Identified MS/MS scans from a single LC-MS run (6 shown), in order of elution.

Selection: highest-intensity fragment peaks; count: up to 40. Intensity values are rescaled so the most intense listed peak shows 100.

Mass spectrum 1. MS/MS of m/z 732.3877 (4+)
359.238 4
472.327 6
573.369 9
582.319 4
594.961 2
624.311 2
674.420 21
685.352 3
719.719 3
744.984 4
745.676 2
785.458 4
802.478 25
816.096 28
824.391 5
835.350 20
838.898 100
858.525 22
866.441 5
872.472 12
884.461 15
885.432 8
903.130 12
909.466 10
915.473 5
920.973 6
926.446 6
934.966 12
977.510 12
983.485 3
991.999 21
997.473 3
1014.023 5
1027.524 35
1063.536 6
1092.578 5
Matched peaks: 359.238 = y3 | 472.327 = y4 | 573.369 = y5 | 674.420 = y6 | 802.478 = y7 | 884.461 = y17++ | 977.510 = y18++ | 872.472 = b8 | 885.432 = b16++ | 934.966 = b17++ | 991.999 = b18++ | 1027.524 = b19++ | 685.352 = b19+++ | 785.458 = y7-NH3 | 926.446 = b17-NH3++ | 983.485 = b18-NH3++
Rank 1: ALQNTCLKTWGGRPENVNAAQTTLLAR (prob. 90%)

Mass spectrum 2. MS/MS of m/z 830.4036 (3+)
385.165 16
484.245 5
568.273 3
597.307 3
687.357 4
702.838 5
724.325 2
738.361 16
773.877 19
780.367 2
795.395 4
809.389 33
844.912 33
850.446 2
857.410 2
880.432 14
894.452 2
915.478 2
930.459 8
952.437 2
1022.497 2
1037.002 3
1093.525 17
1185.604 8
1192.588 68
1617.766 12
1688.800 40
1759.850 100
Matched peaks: 687.357 = b6 | 930.459 = b8 | 1093.525 = b9 | 1192.588 = b10 | 702.838 = b12++ | 738.361 = b13++ | 773.877 = b14++ | 1617.766 = b15 | 809.389 = b15++ | 1688.800 = b16 | 844.912 = b16++ | 1759.850 = b17 | 880.432 = b17++ | 1037.002 = b20++
Rank 1: AVEIHHGWYVPDAAAAAPSEAVPM (prob. 90%)

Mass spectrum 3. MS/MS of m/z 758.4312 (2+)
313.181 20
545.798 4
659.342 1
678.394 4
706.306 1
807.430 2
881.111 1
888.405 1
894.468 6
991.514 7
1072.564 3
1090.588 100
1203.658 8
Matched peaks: 678.394 = y6 | 807.430 = y7 | 894.468 = y8 | 1090.588 = y10 | 545.798 = y10++ | 1203.658 = y11 | 313.181 = b3 | 1072.564 = b10
Rank 1: IAQIPVSEAYLGRV (prob. 90%)

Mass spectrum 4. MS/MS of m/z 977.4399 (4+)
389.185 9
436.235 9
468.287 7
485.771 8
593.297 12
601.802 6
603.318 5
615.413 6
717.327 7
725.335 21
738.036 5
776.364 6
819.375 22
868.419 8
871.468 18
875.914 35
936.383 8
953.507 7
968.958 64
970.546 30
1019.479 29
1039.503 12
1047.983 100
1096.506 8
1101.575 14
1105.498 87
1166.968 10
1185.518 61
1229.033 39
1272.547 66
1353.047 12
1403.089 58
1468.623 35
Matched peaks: 615.413 = y5 | 725.335 = y13++ | 819.375 = y15++ | 875.914 = y16++ | 968.958 = y18++ | 1019.479 = y19++ | 1047.983 = y20++ | 1105.498 = y21++ | 1185.518 = y22++ | 1229.033 = y23++ | 1272.547 = y24++ | 1403.089 = y26++ | 1468.623 = y27++ | 468.287 = b5 | 871.468 = b8 | 970.546 = b9 | 1101.575 = b10 | 1096.506 = y21-H2O++ | 953.507 = b9-NH3
Rank 1: TPLGVFQQVMTC(cam)SSC(cam)N(deam)GTGEISTPC(cam)GTC(cam)SGDGRVRK with an M+1 precursor (prob. 90%)

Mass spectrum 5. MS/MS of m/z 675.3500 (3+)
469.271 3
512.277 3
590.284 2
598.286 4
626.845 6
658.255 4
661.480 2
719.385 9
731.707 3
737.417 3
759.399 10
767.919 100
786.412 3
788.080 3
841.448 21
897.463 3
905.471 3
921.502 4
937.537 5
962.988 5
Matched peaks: 937.537 = y8 | 469.271 = y8++ | 626.845 = y11++ | 719.385 = y13++ | 767.919 = y14++ | 841.448 = y15++ | 905.471 = y16++ | 962.988 = y17++ | 759.399 = y14-NH3++ | 598.286 = int. PGQSID
Rank 1: VDQFPGQSIDFFGALRAR (prob. 90%)

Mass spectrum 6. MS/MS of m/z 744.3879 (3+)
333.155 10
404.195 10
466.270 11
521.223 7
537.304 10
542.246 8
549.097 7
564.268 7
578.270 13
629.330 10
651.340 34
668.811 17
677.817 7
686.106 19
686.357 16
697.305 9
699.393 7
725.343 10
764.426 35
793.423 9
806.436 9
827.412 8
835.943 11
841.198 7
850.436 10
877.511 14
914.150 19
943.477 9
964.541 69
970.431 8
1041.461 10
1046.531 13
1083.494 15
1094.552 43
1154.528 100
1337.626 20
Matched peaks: 466.270 = y4 | 537.304 = y5 | 651.340 = y6 | 764.426 = y7 | 877.511 = y8 | 964.541 = y9 | 1083.494 = b10 | 542.246 = b10++ | 1154.528 = b11 | 677.817 = b13++ | 850.436 = y16-NH3++ | 1337.626 = b13-NH3 | 668.811 = b13-H2O++ | 333.155 = int. NAF
Rank 1: IMNVGHETSNALSLINAFAKT (prob. 90%)

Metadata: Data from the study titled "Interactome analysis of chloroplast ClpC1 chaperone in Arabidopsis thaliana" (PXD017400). Sample source (organism): Arabidopsis thaliana. Strep-Tactin XT affinity purification, SDS-PAGE, 6 gel slices per lane, in-gel trypsin digestion, nanoLC C18 100 min gradient, Q Exactive data-dependent MS/MS. The sample: material: rosette leaf, StrepTactin affinity eluate. The peptides result from digestion with trypsin. Instrument of acquisition: Q Exactive.